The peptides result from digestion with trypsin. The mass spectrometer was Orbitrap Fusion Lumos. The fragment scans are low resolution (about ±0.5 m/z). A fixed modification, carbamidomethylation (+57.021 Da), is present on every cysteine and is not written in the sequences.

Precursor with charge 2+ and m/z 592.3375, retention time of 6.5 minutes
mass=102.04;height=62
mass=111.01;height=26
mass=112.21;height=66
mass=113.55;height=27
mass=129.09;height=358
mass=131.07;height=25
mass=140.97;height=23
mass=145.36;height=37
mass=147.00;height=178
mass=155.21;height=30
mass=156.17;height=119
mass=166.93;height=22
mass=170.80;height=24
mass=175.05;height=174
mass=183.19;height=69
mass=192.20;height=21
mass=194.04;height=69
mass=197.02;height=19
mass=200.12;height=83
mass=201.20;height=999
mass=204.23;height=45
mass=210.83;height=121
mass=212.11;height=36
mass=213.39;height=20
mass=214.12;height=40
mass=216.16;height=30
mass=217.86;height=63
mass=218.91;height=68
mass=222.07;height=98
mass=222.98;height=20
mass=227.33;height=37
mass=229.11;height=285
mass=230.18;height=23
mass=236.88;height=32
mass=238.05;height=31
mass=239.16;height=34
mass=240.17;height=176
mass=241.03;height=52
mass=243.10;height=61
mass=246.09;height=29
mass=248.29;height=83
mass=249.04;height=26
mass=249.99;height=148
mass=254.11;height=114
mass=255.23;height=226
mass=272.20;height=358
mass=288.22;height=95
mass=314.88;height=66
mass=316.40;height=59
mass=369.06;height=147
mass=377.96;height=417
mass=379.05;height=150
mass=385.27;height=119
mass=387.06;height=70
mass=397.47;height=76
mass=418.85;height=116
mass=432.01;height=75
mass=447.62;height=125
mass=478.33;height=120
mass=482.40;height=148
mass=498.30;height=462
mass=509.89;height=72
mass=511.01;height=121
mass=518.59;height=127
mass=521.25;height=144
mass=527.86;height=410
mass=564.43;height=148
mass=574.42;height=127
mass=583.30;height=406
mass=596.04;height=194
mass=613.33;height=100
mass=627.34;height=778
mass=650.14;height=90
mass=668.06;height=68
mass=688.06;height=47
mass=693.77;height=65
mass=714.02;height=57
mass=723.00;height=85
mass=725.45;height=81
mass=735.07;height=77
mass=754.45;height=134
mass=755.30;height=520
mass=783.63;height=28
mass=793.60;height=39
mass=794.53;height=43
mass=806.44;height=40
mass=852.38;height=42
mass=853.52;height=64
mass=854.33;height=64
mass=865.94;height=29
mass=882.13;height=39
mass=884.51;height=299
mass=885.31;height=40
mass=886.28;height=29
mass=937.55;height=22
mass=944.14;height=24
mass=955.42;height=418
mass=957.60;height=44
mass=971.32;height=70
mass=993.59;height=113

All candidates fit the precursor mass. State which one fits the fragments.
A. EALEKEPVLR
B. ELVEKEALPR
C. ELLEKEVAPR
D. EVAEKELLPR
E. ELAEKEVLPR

Final answer: D, EVAEKELLPR. The b and y ion matches total 6 for A, 5 for B, 5 for C, 12 for D and 6 for E.

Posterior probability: 99%
Peak annotations: 201.20 = a(2); 627.34 = y(5); 755.30 = y(6); 498.30 = y(4); 955.42 = y(8); 527.86 = y(9)++; 583.30 = parent-H2O++; 272.20 = y(2) or a(3); 884.51 = y(7); 229.11 = b(2); 175.05 = y(1); 478.33 = y(8)++; 385.27 = y(3); 254.11 = y(2)-H2O; 102.04 = a(1); 885.31 = y(7) 13C; 937.55 = y(8)-H2O